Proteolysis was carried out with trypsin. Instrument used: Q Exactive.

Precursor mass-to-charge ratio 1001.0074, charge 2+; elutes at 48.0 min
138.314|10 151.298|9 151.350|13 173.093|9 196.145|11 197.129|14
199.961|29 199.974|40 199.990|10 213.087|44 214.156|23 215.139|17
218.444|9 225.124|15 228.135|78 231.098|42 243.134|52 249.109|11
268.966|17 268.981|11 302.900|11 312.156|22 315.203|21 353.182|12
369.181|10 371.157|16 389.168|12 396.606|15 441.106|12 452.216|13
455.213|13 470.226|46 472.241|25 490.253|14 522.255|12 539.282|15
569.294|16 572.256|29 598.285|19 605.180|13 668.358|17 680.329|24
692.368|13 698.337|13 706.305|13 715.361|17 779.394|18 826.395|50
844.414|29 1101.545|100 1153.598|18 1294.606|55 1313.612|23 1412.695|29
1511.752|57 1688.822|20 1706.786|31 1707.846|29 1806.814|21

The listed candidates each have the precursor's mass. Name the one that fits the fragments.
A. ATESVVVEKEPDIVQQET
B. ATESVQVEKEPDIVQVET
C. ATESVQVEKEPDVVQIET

ATESVQVEKEPDVVQIET, candidate C. The counts of b and y ions that match are 3 for A, 7 for B and 9 for C.

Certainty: very strong
Peak annotations: {"b2": 173.093, "y2-H2O": 231.098, "y2": 249.109, "internal PDV": 312.156, "b4-H2O": 371.157, "b4": 389.168, "b5-H2O": 470.226, "y4-H2O": 472.241, "y4": 490.253, "internal PDVVQ": 539.282, "b6-H2O": 598.285, "b7-NH3": 698.337, "b7": 715.361, "b8-H2O": 826.395, "b8": 844.414, "b10": 1101.545, "b13": 1412.695, "b14": 1511.752}